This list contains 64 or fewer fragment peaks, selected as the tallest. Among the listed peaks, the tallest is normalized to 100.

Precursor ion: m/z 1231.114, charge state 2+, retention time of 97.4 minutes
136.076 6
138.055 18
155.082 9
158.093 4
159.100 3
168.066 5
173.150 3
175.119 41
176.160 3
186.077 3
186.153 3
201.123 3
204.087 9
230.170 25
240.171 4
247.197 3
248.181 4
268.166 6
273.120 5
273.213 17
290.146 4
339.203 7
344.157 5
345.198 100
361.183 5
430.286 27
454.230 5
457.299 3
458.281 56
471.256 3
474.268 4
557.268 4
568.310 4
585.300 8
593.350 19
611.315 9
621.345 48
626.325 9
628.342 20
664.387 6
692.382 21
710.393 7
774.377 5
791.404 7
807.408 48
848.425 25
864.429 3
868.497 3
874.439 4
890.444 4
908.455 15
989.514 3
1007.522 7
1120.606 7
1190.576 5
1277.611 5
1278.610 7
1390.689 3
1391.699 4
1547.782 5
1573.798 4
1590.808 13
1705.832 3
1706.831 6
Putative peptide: [TMT6plex]-DLYAN[Deamidated]TVLSGGTTM[Oxidation]YPGIADR - possible; else [TMT6plex]-DLYAN[Deamidated]TVLSGGTTM[Oxidation]YPGLADR - possible
Leucine and isoleucine cannot be told apart here.
Matched peaks (best match):
- immonium Y, 136.076
- int PG, 155.082
- y1-NH3, 158.093
- y1, 175.119
- int TV, 201.123
- cleaved tag, 230.170
- int PGI, 268.166
- y2-NH3, 273.120
- y2, 290.146
- int PGIA, 339.203
- y3-NH3, 344.157
- b1, 345.198
- y3, 361.183
- a2, 430.286
- int PGIAD, 454.230
- b2, 458.281
- y4, 474.268
- a3, 593.350
- y6-NH3, 611.315
- b3, 621.345
- y6, 628.342
- a4, 664.387
- b4, 692.382
- y7-NH3, 774.377
- y7, 791.404
- b5, 807.408
- y8-CH4SO, 874.439
- b6-H2O, 890.444
- b6, 908.455
- b7-H2O, 989.514
- b7, 1007.522
- b8, 1120.606
- y12-CH4SO, 1190.576
- y13-CH4SO, 1277.611
- y13-CH4SO M+1, 1278.610
- y14-CH4SO, 1390.689
- y14-CH4SO M+1, 1391.699
- y16-CH4SO, 1590.808
- y17-CH4SO, 1705.832
- y17-CH4SO M+1, 1706.831

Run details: Sample from Mus musculus. enzyme=trypsin. Acquisition instrument: Orbitrap Fusion Lumos.